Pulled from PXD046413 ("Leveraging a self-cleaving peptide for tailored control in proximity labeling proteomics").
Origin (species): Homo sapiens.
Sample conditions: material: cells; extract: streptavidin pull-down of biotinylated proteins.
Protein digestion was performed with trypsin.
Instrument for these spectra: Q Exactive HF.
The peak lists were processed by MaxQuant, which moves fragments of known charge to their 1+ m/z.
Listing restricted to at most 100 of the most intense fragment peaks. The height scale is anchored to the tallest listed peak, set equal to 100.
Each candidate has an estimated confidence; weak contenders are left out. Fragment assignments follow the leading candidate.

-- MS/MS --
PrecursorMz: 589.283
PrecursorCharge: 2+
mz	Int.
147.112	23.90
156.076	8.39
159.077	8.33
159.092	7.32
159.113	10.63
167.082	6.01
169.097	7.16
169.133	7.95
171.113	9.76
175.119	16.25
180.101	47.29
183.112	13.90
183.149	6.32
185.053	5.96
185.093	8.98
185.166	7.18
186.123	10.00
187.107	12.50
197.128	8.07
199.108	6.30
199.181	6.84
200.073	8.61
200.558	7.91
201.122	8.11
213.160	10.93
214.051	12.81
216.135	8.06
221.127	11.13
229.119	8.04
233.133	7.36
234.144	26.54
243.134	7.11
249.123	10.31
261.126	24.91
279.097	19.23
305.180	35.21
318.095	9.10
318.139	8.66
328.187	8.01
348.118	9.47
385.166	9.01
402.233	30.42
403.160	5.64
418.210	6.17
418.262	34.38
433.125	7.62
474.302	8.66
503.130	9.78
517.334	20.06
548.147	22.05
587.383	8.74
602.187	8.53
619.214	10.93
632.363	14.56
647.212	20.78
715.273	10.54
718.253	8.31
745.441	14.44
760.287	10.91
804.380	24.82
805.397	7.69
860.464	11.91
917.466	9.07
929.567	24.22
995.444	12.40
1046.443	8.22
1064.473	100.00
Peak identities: 147.11 is y1 +K, 234.14 is y2 +S, 305.18 is y3 +A, 418.26 is y4 +L, 805.40 is y7 +EEE, 229.12 is b2 +VE, 760.29 is b7, 216.14 is y2-H2O, 201.12 is a2
Suggested sequence: VESGEEELASK
Confidence in the match: high, 99%
Mods: none
Elemental formula: C48H80N12O22
Calculated mass: 1176.5510 Da
Backbone bonds with an ion: 6 of 10
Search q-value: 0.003
Neutral mass: 1176.551 Da